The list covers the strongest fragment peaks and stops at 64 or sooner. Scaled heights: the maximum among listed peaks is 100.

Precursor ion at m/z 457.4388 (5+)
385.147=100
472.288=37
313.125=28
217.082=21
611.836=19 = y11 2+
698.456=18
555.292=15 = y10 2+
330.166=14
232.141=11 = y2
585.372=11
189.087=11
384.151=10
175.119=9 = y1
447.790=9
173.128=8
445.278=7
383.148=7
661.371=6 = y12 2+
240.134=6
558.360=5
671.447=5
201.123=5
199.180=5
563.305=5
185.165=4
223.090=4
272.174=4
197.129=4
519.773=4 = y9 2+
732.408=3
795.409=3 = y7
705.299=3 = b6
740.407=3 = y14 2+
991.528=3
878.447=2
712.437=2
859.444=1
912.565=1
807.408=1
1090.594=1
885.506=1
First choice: FKDPNCVGTVLASRPHTLDGR (prob. 90%)
Modified residues: none; Formula: C98H159N31O30S; Theoretical neutral mass: 2282.1590 Da; Explained intensity: 17%; Bond coverage: 9 of 20; Taxon: Mus musculus; Precursor neutral mass: 2282.158 Da

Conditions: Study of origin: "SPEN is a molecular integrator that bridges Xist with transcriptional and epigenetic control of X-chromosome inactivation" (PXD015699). Species: Mus musculus. Sample conditions: material: nuclear extract; extract: GFP-trap immunoprecipitate. Enzyme used for proteolysis: trypsin. Fragmentation by HCD; spectra measured on Q Exactive HF-X.